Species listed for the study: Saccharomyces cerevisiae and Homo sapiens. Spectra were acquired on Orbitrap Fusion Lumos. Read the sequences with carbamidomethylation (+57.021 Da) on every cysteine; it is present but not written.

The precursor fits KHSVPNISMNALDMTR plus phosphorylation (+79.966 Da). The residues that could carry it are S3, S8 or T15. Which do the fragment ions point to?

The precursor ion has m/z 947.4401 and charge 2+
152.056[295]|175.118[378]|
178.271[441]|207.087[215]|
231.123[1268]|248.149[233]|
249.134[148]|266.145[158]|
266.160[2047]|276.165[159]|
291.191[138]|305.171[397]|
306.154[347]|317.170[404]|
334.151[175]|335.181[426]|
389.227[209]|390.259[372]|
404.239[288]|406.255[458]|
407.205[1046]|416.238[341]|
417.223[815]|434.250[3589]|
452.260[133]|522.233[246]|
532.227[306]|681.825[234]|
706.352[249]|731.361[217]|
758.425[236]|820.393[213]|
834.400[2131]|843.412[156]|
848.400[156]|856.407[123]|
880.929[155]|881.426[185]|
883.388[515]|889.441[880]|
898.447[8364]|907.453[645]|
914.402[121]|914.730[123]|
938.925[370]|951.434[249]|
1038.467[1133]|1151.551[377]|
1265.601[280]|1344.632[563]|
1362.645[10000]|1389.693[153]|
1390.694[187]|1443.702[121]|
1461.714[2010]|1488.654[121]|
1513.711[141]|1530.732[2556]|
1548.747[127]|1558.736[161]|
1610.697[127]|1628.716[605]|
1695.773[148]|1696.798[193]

The modification is placed on S3, which gives KHS[Phospho]VPNISMNALDMTR. With the modification on S3 there is a fit to y9 at 1038.467, y12 at 1362.645 and y13 at 1461.714; with it on S8 there is not. Looking at y9 at 1038.467, y12 at 1362.645 and y13 at 1461.714, the match is with S3, not with T15.

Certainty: 99%
Peak assignments:
175.12 → y1
248.15 → b2-H2O
249.13 → b2-NH3
266.16 → b2
276.17 → y2
335.18 → b3-H3PO4
407.21 → y3
434.25 → b4-H3PO4
522.23 → y4
532.23 → b4
681.83 → y12²⁺
706.35 → y6
731.36 → y13²⁺
758.43 → b7-H3PO4
820.39 → y7
834.40 → y15-H3PO4²⁺
856.41 → b7
883.39 → y15²⁺
898.45 → prec-H3PO4²⁺
938.93 → prec-NH3²⁺
951.43 → y8
1038.47 → y9
1151.55 → y10
1265.60 → y11
1344.63 → y12-H2O
1362.65 → y12
1389.69 → b13-H3PO4
1390.69 → b13-H3PO4 13C
1443.70 → y13-H2O
1461.71 → y13
1530.73 → y14-H3PO4
1610.70 → y14-H2O
1628.72 → y14